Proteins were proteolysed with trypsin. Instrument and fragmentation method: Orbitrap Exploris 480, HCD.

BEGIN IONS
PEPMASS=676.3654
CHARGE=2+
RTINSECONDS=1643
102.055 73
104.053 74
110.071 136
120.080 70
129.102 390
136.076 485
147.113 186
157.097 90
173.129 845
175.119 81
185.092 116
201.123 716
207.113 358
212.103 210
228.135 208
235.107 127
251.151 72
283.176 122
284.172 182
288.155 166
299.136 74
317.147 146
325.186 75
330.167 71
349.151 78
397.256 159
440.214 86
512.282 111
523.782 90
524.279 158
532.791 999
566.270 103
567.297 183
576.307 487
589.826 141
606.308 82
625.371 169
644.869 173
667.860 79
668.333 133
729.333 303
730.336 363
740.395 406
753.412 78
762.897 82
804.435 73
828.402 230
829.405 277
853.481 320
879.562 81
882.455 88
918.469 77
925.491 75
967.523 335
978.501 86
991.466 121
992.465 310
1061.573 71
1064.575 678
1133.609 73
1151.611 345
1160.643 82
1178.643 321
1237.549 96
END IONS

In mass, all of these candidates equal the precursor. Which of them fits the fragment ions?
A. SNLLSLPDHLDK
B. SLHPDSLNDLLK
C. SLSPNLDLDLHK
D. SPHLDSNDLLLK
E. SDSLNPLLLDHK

Chosen: C (SLSPNLDLDLHK). b and y ion matches: 2 for A, 4 for B, 14 for C, 2 for D and 4 for E.

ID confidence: 99%
Peak labels: [(147.113, "y1"), (284.172, "y2"), (397.256, "y3"), (512.282, "y4"), (625.371, "y5"), (740.395, "y6"), (853.481, "y7"), (967.523, "y8"), (1064.575, "y9"), (532.791, "y9++"), (1151.611, "y10"), (576.307, "y10++"), (201.123, "b2"), (288.155, "b3"), (129.102, "y1-H2O"), (523.782, "y9-H2O++"), (524.279, "y9-NH3++"), (567.297, "y10-H2O++"), (173.129, "a2"), (157.097, "int. SP-CO"), (185.092, "int. SP"), (212.103, "int. PN"), (228.135, "int. NL"), (251.151, "int. LH"), (299.136, "int. SPN"), (325.186, "int. PNL"), (440.214, "int. PNLD"), (110.071, "Imm-H")]